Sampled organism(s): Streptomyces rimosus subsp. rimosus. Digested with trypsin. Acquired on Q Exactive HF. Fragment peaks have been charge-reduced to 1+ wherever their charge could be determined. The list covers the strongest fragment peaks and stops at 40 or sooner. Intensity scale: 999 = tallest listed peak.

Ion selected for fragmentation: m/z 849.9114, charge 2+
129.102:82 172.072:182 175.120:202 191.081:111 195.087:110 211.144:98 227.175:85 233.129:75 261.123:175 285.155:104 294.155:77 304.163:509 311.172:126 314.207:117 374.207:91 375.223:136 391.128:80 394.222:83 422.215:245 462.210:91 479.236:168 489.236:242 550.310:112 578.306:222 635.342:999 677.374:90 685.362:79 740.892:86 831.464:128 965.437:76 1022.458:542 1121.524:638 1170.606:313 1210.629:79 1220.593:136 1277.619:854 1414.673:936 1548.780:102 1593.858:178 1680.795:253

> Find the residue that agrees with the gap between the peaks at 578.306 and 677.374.
A residue mass of 99.068, that of valine (V), matches the observed gap of 99.068.

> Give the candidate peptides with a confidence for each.
NGIHGVVGTTGWTDER
Estimated confidence: 99%

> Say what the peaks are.
y13 1414.673
y12 1277.619
y10 1121.524
y9 1022.458
y2 304.163
b4 422.215
b6 578.306
y1 175.120
b2 172.072
b5 479.236
y11 1220.593
a6 550.310
int(HG) 195.087
b3 285.155
b5-NH3 462.210
b7 677.374
a4 394.222
int(HGV) 294.155
y8 965.437

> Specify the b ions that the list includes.
b2, b3, b4, b5, b6 and b7.

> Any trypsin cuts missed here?
No, none.

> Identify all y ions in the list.
y1, y2, y8, y9, y10, y11, y12 and y13.